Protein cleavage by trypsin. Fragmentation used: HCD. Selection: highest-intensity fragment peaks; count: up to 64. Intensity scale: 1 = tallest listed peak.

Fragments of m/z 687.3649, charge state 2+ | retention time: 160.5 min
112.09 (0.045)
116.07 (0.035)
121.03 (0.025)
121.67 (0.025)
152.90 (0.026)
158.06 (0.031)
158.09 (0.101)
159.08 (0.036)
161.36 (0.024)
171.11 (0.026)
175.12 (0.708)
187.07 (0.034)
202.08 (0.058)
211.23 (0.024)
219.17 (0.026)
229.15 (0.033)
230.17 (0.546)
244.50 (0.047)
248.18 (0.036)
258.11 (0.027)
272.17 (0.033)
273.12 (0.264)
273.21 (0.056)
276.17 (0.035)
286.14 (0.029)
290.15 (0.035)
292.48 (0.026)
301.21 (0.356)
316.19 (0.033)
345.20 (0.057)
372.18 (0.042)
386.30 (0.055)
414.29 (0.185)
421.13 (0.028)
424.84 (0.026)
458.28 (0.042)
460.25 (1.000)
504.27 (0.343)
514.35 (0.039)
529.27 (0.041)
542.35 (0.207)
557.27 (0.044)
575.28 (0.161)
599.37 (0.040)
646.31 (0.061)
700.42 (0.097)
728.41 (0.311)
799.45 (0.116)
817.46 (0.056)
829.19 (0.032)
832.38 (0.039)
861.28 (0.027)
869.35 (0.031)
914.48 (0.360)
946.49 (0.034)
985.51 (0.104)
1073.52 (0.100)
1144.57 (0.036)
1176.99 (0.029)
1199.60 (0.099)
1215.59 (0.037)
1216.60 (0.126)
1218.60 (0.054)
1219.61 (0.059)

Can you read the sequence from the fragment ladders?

Converting the precursor at m/z 687.3649 (2+) to neutral mass gives 1372.715 Da.

y series, C-terminal residue first, counted from water plus a proton (19.018):
y1 175.12: +156.10 = R
y2 290.15: +115.03 = D
y4 460.25: +170.10 = a gap consistent with A + V, or G + L/I
y5 575.28: +115.03 = D
y6 646.31: +71.03 = A
y 832.38: +186.07 = a gap consistent with W, or A + D, or E + G
y 1073.52: +241.14 = a gap consistent with L/I + Q
Last y ion to whole peptide (MH+): 300.20 = A with the terminal +229.16

b series, N-terminal residue first, counted from a proton (1.007):
b1 301.21: +300.20 = A with the terminal +229.16
b2 414.29: +113.08 = L/I
b3 542.35: +128.06 = Q
b4 599.37: +57.02 = G
b5 728.41: +129.04 = E
b6 799.45: +71.04 = A
b7 914.48: +115.03 = D
b8 985.51: +71.03 = A
b10 1199.60: +214.09 = a gap consistent with D + V
From the last b ion to the whole peptide (MH+, less water): 156.11 = R

Across the two ladders, b 985.51 to the complement of y 290.15: 99.07 = V

We match the spectrum to (+229.16)-ALQGEADAVDR, calculated mass 1372.715 Da. The ladders do not distinguish L from I.

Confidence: 0.99
Peaks accounted for: 112.09 = immonium R-NH3; 158.09 = y1-NH3; 159.08 = int. GE-CO; 171.11 = int. AV; 175.12 = y1; 187.07 = int. GE; 230.17 = whole tag; 258.11 = int. GEA; 273.12 = y2-NH3; 273.21 = a1; 286.14 = int. DAV; 290.15 = y2; 301.21 = b1; 372.18 = y3-NH3; 386.30 = a2; 414.29 = b2; 460.25 = y4; 514.35 = a3; 542.35 = b3; 557.27 = y5-H2O; 575.28 = y5; 599.37 = b4; 646.31 = y6; 700.42 = a5; 728.41 = b5; 799.45 = b6; 832.38 = y8; 914.48 = b7; 985.51 = b8; 1073.52 = y10; 1199.60 = b10